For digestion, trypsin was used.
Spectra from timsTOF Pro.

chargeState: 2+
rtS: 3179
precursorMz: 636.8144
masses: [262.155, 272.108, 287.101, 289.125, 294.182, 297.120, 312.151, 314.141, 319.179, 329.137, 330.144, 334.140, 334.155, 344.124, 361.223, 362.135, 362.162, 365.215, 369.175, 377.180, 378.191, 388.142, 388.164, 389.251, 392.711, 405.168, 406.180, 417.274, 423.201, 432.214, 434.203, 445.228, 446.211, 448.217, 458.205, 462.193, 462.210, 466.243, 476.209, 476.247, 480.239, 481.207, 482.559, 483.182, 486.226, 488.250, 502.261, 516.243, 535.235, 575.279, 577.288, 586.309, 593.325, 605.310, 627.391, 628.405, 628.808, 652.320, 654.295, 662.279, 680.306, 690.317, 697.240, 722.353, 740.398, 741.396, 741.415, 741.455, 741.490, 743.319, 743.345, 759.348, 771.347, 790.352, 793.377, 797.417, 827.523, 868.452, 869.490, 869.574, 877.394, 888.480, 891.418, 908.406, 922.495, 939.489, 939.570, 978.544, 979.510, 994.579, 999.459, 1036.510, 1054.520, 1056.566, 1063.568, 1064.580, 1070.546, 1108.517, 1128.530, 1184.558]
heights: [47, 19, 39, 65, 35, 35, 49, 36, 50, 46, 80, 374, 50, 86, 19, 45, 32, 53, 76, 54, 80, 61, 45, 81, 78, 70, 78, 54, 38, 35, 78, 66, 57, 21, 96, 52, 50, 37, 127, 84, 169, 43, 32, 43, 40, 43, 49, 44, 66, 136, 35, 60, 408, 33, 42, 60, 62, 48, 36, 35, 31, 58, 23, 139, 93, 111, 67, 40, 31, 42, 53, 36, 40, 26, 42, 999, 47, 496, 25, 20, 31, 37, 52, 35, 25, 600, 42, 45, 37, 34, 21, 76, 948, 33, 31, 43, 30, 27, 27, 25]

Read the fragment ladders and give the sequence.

The precursor ion (m/z 636.8144, charge 2+) has a neutral mass of 1271.614 Da.

Series: y; read from: C-terminus; start: water plus a proton (19.018):
y2 294.182: +275.164 = a mass that would fit F + K
y3 365.215: +71.033 = A
y4 480.239: +115.024 = D
y5 593.325: +113.086 = L/I
y6 740.398: +147.073 = F
y7 797.417: +57.019 = G
y8 868.452: +71.035 = A
y9 939.489: +71.037 = A
y10 1054.520: +115.031 = D
Interval from the last y ion to the full peptide (MH+): 218.10 = a mass that would fit A + F

Take a proton (1.007) as the start and read the b series from the N-terminus:
b ion 334.140: +333.133 = a mass that would fit F + W, or M(+15.99) + W
b ion 405.168: +71.028 = A
b ion 476.209: +71.041 = A
b ion 680.306: +204.097 = a mass that would fit F + G
b ion 793.377: +113.071 = L/I
b ion 908.406: +115.029 = D
Delta mass, final b ion to full peptide (MH+ minus water): 346.20 = a gap that this step does not resolve

Reading, N- to C-terminus: {218.10}DAAGFLDA{275.164} (unresolved stretches are given as masses). Any L could be I.

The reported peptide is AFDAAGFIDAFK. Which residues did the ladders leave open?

AF weighs 218.106, for the gap of 218.10.
FK weighs 275.163, for the gap of 275.164.
Peptide mass: 1271.619 Da (calculated).

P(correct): 99%
Assigned peaks: 294.182 y2; 334.140 b3; 365.215 y3; 377.180 a4; 405.168 b4; 448.217 a5; 458.205 b5-H2O; 476.209 b5; 480.239 y4; 593.325 y5; 662.279 b7-H2O; 680.306 b7; 740.398 y6; 793.377 b8; 797.417 y7; 868.452 y8; 908.406 b9; 939.489 y9; 1036.510 y10-H2O; 1054.520 y10; 1108.517 b11-H2O; 1184.558 y11-NH3